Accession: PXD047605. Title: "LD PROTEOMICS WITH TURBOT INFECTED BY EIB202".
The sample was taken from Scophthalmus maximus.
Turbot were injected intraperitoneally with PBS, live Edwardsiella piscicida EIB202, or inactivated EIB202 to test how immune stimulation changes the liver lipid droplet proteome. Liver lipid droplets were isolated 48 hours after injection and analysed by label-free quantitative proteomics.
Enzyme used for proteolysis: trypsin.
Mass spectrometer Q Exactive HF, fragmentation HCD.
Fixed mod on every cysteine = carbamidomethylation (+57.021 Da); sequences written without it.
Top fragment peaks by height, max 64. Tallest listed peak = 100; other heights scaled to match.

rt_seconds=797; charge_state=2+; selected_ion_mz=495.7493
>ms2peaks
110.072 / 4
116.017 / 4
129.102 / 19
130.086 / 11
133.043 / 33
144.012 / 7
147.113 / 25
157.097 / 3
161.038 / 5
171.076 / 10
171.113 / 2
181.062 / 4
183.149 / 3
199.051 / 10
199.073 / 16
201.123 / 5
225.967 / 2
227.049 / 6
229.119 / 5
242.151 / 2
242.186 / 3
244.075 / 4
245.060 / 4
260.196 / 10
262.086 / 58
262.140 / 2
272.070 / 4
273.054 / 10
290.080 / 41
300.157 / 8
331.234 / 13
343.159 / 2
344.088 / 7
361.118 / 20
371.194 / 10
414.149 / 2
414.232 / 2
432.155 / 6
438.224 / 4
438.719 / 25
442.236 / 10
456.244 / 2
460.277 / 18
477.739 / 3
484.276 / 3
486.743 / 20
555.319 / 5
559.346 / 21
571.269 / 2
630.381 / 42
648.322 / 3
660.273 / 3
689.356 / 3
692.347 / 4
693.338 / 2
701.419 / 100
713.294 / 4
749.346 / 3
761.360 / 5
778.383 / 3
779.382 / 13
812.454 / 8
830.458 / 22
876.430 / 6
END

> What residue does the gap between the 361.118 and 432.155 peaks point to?
The gap equals 71.037 and corresponds to alanine (A), which has a residue mass of 71.037.

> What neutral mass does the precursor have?
Neutral mass = 2 × (m/z − 1.00728) = 989.484 Da.

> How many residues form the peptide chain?
Its length is 9 residues.

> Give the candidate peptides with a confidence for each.
CEAAVEALK
Reliability: 0.99
Not ruled out: -

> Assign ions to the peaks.
y1 +K 147.11, y2 +L 260.20, y3 +A 331.23, y4 +E 460.28, y5 +V 559.35, y6 +A 630.38, y7 +A 701.42, y8 +E 830.46, b2 +CE 290.08, b3 +A 361.12, b4 +A 432.16, y1-H2O 129.10, y1-NH3 130.09, y2-H2O 242.19, y8-H2O 812.45, b2-H2O 272.07, b7-H2O 713.29, a1 133.04, a2 262.09, precursor-H2O^2 486.74, int. AV 171.11, int. VE-CO 201.12, int. VE 229.12, int. AAV 242.15, int. AVE 300.16, int. EAAV 371.19

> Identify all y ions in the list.
y1, y2, y3, y4, y5, y6, y7 and y8.

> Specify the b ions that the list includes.
b2, b3 and b4.

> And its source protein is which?
Vigilin (F2P81_006103, A0A6A4TI94), residues 971 to 979; it is shared, with other genes numbering 2.